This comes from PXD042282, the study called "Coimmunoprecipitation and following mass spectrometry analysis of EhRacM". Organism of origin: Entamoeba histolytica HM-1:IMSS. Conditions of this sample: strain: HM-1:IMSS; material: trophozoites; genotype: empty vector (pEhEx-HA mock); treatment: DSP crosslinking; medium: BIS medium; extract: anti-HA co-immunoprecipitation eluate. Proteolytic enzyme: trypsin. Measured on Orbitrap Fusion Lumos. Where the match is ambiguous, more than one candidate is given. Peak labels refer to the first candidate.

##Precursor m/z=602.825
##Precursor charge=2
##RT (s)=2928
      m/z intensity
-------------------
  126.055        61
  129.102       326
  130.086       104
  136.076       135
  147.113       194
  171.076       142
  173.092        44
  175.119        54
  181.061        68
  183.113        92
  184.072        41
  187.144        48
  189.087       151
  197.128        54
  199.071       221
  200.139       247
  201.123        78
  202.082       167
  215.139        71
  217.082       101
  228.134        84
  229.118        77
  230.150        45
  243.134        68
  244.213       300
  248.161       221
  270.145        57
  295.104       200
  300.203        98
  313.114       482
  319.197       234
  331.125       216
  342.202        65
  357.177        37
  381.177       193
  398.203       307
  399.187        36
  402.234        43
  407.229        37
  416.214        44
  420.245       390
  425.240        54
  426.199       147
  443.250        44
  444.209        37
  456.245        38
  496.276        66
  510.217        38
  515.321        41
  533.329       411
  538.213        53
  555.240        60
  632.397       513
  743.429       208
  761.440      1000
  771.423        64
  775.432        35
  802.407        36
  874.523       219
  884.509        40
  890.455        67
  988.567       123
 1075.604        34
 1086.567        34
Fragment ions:
ion	m/z
y1	147.113
y2	248.161
y3	319.197
y4	420.245
y5	533.329
y6	632.397
y7	761.440
y8	874.523
y9	988.567
y10	1075.604
b2	217.082
b3	331.125
b4	444.209
y1-H2O	129.102
y1-NH3	130.086
y2-H2O	230.150
y4-H2O	402.234
y5-H2O	515.321
y7-H2O	743.429
b2-H2O	199.071
b3-H2O	313.114
b4-H2O	426.199
b5-H2O	555.240
a2	189.087
a4	416.214
internal-TA	173.092
internal-SN-H2O	184.072
internal-LT-CO	187.144
internal-LT-H2O	197.128
internal-NI-CO	200.139
internal-EV-CO	201.123
internal-SN	202.082
internal-LT	215.139
internal-NI	228.134
internal-EV	229.118
internal-IE	243.134
internal-IEV	342.202
internal-NIE	357.177
internal-EVLT	443.250
internal-NIEV	456.245
Best hit: ESNIEVLTATK
Est. probability: 99%
Modified residues: none; Formula: C51H89N13O20; Monoisotopic mass: 1203.6347 Da; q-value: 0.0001; Protein match: ABM domain-containing protein (EHI_085050, C4M1L5); Location: 84-94; Neutral mass: 1203.635 Da